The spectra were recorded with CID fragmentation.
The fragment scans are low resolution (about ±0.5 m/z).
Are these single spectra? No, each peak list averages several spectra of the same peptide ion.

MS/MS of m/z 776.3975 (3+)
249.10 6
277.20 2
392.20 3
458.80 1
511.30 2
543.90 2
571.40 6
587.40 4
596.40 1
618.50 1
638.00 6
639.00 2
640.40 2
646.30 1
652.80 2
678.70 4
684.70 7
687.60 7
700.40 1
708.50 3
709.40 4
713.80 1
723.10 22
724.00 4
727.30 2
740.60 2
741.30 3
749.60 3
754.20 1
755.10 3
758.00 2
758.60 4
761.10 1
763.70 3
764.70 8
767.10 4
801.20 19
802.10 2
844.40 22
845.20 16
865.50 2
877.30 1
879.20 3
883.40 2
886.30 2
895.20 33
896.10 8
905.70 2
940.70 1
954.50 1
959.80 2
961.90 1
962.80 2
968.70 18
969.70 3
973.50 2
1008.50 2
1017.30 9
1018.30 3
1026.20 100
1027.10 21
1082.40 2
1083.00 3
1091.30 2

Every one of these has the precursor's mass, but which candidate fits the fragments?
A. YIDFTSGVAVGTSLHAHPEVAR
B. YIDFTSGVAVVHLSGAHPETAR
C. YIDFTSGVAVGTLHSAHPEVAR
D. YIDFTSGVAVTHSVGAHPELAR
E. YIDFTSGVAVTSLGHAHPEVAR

Answer: E, YIDFTSGVAVTSLGHAHPEVAR. Compare the matched b and y ions: 19 for A, 15 for B, 18 for C, 17 for D and 22 for E.

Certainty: 0.99
Ions assigned: 571.40 (y5); 708.50 (y6); 973.50 (y9); 587.40 (y11 2+); 638.00 (y12 2+); 687.60 (y13 2+); 723.10 (y14 2+); 801.20 (y16 2+); 844.40 (y17 2+); 895.20 (y18 2+); 968.70 (y19 2+); 1026.20 (y20 2+); 277.20 (b2); 392.20 (b3); 640.40 (b5); 879.20 (b17 2+); 1017.30 (y20-H2O 2+); 709.40 (b6-H2O); 865.50 (b8-H2O); 249.10 (a2)